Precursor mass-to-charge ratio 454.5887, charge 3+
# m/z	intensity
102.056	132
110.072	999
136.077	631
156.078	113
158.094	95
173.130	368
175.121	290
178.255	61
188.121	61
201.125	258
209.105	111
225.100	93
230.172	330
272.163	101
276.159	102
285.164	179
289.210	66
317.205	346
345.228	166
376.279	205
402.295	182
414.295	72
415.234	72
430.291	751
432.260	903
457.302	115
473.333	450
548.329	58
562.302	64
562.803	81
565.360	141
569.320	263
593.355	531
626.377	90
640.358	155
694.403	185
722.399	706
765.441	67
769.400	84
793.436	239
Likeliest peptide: [TMT6plex]-SLYEAHSGLR
Est. probability: 0.99
Modified residues: a TMT 6/10/11-plex tag on the N-terminus
Formula: C57[13C]4H97N16[15N]O18
Source protein: Transposase (Dhaf_4711, B8FXV5)
Residues: 138-147
Termini: one end was not made by the enzyme
Order not shown by the fragments: G8-L9
Ions assigned: imm(H) = 110.072 | y4 = 432.260 | b2 = 430.291 | b4 = 722.399 | imm(Y) = 136.077 | b3 = 593.355 | b1 = 317.205 | tag ion = 230.172 | y1 = 175.121 | y5 = 569.320 | b5 = 793.436 | a4 = 694.403 | a2 = 402.295 | y5++ = 285.164 | y3 = 345.228 | y6 = 640.358 | a3 = 565.360 | imm(E) = 102.056 | int. AH = 209.105 | y5-H2O++ = 276.159 | y1-NH3 = 158.094 | int. HS = 225.100 | y7 = 769.400 | y4-NH3 = 415.234 | a5 = 765.441 | a1 = 289.210

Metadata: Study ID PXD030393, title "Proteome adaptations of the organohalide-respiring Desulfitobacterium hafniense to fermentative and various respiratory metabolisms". This sample is of Desulfitobacterium hafniense DCB-2 origin. Sample conditions: strain: DCB-2; material: cells; extract: OFF-Gel peptide fraction; fraction: 10. The digest was prepared with trypsin. The measurements used Orbitrap Fusion Lumos as the mass spectrometer and HCD for fragmentation.